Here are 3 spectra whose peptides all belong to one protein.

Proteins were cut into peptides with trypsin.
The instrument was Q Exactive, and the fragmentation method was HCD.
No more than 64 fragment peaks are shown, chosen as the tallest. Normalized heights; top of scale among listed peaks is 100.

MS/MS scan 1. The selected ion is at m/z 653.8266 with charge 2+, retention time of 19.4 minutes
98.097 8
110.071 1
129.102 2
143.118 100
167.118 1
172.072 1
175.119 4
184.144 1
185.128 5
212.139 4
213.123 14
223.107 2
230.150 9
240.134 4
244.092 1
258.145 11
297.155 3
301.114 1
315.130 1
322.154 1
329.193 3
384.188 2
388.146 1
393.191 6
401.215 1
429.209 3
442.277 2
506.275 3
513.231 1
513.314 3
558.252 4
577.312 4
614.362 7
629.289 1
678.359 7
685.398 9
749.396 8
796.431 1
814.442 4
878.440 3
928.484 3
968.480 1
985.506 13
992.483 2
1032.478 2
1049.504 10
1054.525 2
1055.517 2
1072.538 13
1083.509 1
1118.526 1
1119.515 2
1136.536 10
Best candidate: (cam)-LSGNEATAIAM(ox)R
Estimated confidence: 0.85
Not ruled out: other - 0.15
Peak annotations: y(1) = 175.119; y(2) = 322.154; y(3) = 393.191; y(4) = 506.275; y(5) = 577.312; y(6) = 678.359; y(7) = 749.396; y(8) = 878.440; y(9) = 992.483; y(10) = 1049.504; y(11) = 1136.536; b(2) = 258.145; b(4) = 429.209; b(5) = 558.252; b(6) = 629.289; y(3)-CH4SO = 329.193; y(4)-CH4SO = 442.277; y(5)-CH4SO = 513.314; y(6)-CH4SO = 614.362; y(7)-CH4SO = 685.398; y(8)-CH4SO = 814.442; y(9)-CH4SO = 928.484; y(10)-CH4SO = 985.506; y(10)-NH3 = 1032.478; y(11)-CH4SO = 1072.538; y(11)-H2O = 1118.526; y(11)-NH3 = 1119.515; b(2)-H2O = 240.134; b(3)-H2O = 297.155; a(1) = 143.118; a(2) = 230.150; a(4) = 401.215; int GN = 172.072; int AI = 185.128; int NE = 244.092; int GNE = 301.114; int NEA = 315.130; int SGNE = 388.146

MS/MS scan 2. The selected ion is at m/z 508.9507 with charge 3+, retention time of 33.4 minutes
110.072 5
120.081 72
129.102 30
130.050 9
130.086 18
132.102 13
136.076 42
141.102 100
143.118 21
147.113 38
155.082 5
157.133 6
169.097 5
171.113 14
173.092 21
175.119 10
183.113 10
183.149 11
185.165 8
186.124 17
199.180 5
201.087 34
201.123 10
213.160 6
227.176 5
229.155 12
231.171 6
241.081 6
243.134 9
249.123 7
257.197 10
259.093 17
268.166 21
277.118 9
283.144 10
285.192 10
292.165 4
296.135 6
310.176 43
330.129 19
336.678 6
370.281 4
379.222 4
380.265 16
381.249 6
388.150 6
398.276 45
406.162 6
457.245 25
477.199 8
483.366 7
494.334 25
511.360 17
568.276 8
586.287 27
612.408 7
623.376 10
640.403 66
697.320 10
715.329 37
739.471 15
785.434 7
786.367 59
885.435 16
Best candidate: (cam)-KVILEVAEEFYK
Estimated confidence: 0.85
Not ruled out: other - 0.15
Peak annotations: y(1) = 147.113; y(2) = 310.176; y(3) = 457.245; y(4) = 586.287; y(5) = 715.329; y(6) = 786.367; y(7) = 885.435; b(1) = 186.124; b(2) = 285.192; b(3) = 398.276; b(4) = 511.360; b(5) = 640.403; b(6) = 739.471; y(1)-H2O = 129.102; y(1)-NH3 = 130.086; y(2)-H2O = 292.165; y(4)-H2O = 568.276; y(5)-H2O = 697.320; b(2)-NH3 = 268.166; b(3)-H2O = 380.265; b(3)-NH3 = 381.249; b(4)-NH3 = 494.334; b(5)-NH3 = 623.376; a(2) = 257.197; a(3) = 370.281; a(4) = 483.366; a(5) = 612.408; int VA-CO = 143.118; int VA = 171.113; int AE-CO = 173.092; int VI-CO = 185.165; int IL-CO = 199.180; int AE = 201.087; int VI = 213.160; int IL = 227.176; int EE-H2O = 241.081; int LE = 243.134; int EF-CO = 249.123; int EE = 259.093; int EF = 277.118; int AEE = 330.129; int EEF-H2O = 388.150; int EEF = 406.162; int AEEF = 477.199; immonium F = 120.081; immonium Y = 136.076

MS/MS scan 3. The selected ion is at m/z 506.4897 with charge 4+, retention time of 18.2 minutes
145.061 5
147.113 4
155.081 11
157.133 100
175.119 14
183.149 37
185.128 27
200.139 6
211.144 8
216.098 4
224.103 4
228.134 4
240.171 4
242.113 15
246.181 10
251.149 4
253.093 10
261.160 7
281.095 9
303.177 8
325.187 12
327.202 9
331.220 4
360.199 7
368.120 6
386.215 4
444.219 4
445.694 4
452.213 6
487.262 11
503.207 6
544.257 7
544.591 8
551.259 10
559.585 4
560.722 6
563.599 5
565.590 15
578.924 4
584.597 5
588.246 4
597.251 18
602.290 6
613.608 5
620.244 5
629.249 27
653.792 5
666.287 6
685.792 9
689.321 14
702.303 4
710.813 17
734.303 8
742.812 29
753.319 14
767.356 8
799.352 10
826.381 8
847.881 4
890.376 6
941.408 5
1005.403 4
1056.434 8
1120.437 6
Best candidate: ALSGPINIHN(deam)DHSDTM(ox)GAR
Estimated confidence: 0.99
Not ruled out: -
Peak annotations: y(1) = 175.119; y(3) = 303.177; y(5) = 551.259; y(6) = 666.287; y(7) = 753.319; y(8) = 890.376; y(8)(2+) = 445.694; y(9) = 1005.403; y(9)(2+) = 503.207; y(10) = 1120.437; y(10)(2+) = 560.722; y(11)(2+) = 629.249; y(12)(2+) = 685.792; y(13)(2+) = 742.812; y(14)(2+) = 799.352; y(15)(2+) = 847.881; y(15)(3+) = 565.590; y(16)(3+) = 584.597; y(17)(3+) = 613.608; b(2) = 185.128; y(4)-CH4SO = 386.215; y(5)-CH4SO = 487.262; y(6)-CH4SO = 602.290; y(7)-CH4SO = 689.321; y(8)-CH4SO = 826.381; y(9)-CH4SO = 941.408; y(10)-CH4SO = 1056.434; y(11)-CH4SO(2+) = 597.251; y(11)-H2O(2+) = 620.244; y(12)-CH4SO(2+) = 653.792; y(13)-CH4SO(2+) = 710.813; y(13)-NH3(2+) = 734.303; y(14)-CH4SO(2+) = 767.356; a(2) = 157.133; int SG = 145.061; int GP = 155.081; int PI-CO = 183.149; int IN-CO = 200.139; int PI = 211.144; int SGP-H2O = 224.103; int IN = 228.134; int SGP = 242.113; int IH = 251.149; int HN(deam) = 253.093; int PIN = 325.187; int HN(deam)D = 368.120

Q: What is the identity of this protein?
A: Pyruvate flavodoxin/ferredoxin oxidoreductase domain protein (Cthe_2392, A3DI15, Acetivibrio thermocellus).

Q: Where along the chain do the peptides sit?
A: LSGNEATAIAMR (7-18), ALSGPINIHNDHSDTMGAR (110-128), KVILEVAEEFYK (234-245).

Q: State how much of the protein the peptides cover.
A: Coverage: 43 of 394 residues, 11%.